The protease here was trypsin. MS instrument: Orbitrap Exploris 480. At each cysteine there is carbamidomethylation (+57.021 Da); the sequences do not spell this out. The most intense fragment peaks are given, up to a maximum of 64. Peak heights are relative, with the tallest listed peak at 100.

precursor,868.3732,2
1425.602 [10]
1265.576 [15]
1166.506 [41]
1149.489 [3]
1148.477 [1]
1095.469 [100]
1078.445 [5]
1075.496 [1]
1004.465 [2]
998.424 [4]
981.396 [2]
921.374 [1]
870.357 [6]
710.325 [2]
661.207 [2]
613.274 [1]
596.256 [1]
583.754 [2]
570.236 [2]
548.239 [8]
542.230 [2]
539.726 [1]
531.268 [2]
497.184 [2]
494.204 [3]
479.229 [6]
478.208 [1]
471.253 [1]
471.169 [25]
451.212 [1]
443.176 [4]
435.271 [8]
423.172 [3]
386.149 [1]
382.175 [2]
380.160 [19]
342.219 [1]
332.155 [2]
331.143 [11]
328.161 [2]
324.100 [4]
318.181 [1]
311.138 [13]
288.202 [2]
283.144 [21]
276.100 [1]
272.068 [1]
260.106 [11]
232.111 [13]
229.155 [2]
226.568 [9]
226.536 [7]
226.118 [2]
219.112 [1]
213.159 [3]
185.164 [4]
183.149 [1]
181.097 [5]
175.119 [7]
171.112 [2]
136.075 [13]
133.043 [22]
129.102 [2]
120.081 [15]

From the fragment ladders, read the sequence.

Precursor neutral mass is 1734.732 Da (m/z 868.3732, charge state 2+).

Take water plus a proton (19.018) as the start and read the y series from the C-terminus:
y1 175.119: +156.101 = R
y2 288.202: +113.083 = L/I
y3 435.271: +147.069 = F
y5 710.325: +275.054 = a gap, perhaps C(+57.02) + D
y6 870.357: +160.032 = C(+57.02)
y7 998.424: +128.067 = Q
y8 1095.469: +97.045 = P
y9 1166.506: +71.037 = A
y10 1265.576: +99.070 = V
y11 1425.602: +160.026 = C(+57.02)
Last y ion to MH+: 310.14 = a gap, perhaps F + Y

b ions in order from the N-terminus, measured from a proton (1.007):
b2 311.138: +310.131 = a gap, perhaps F + Y
b3 471.169: +160.031 = C(+57.02)
b4 570.236: +99.067 = V

Sequence with mass gaps: (310.131 Da)CVAPQC(275.054 Da)FLR. Mass does not tell L from I, so L stands for either.

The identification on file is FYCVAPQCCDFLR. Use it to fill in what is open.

Gap 310.131 -> FY (310.132)
Gap 275.054 -> C[+57.0215]D (275.058)
Whole peptide: calculated 1734.732 Da, measured 1734.732.

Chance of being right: 0.99
Interpreted peaks:
175.119 → y1 +R
288.202 → y2 +L
435.271 → y3 +F
710.325 → y5 +CD
870.357 → y6 +C
998.424 → y7 +Q
1095.469 → y8 +P
548.239 → y8(2+)
1166.506 → y9 +A
583.754 → y9(2+)
1265.576 → y10 +V
1425.602 → y11 +C
311.138 → b2 +FY
471.169 → b3 +C
570.236 → b4 +V
981.396 → y7-NH3
1078.445 → y8-NH3
539.726 → y8-NH3(2+)
1149.489 → y9-NH3
283.144 → a2
443.176 → a3
171.112 → VA internal
226.118 → PQ internal
232.111 → CV-CO internal
260.106 → CV internal
324.100 → YC internal
331.143 → CVA internal
386.149 → PQC internal
494.204 → YCVA internal
661.207 → PQCCD internal
120.081 → imm. F
133.043 → imm. C(cam)
136.075 → imm. Y